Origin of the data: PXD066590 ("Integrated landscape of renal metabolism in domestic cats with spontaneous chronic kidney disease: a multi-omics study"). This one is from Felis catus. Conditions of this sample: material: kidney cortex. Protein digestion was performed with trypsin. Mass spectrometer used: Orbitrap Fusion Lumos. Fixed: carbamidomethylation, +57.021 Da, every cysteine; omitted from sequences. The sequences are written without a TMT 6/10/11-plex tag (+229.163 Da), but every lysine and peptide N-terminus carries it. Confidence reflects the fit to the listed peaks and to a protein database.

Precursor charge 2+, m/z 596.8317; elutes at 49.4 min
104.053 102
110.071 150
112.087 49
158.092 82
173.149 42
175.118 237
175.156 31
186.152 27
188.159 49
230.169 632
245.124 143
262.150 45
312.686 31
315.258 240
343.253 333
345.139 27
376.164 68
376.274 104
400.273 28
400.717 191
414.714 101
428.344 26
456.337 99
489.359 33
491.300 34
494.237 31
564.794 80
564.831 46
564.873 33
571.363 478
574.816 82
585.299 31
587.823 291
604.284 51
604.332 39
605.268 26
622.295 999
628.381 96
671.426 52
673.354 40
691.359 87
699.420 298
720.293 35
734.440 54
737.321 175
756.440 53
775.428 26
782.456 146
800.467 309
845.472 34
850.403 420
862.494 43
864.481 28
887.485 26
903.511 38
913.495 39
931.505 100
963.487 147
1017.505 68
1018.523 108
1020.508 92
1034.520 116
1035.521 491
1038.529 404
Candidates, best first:
  IIDGATMSR (99%)
Modifications: only the fixed ones; Calculated monoisotopic mass: 1191.6484 Da; Error: +0.3 ppm; Bond coverage: 8 of 8; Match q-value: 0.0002
Peak assignments: 622.295: y6 | 230.169: cleaved tag | 571.363: b3 | 850.403: y8 | 343.253: b1 | 800.467: b6 | 699.420: b5 | 587.823: parent-H2O(2+) | 315.258: a1 | 175.118: y1 | 737.321: y7 | 782.456: b6-H2O | 245.124: y2-NH3 | 104.053: M immonium | 931.505: b7 | 456.337: b2 | 628.381: b4 | 158.092: y1-NH3 | 376.164: y3-NH3 | 671.426: a5 | 604.284: y6-H2O | 112.087: R-NH3 immonium | 262.150: y2 | 913.495: b7-H2O | 903.511: a7 | 720.293: y7-NH3 | 494.237: y4 | 345.139: internal DGAT | 605.268: y6-NH3 | 428.344: a2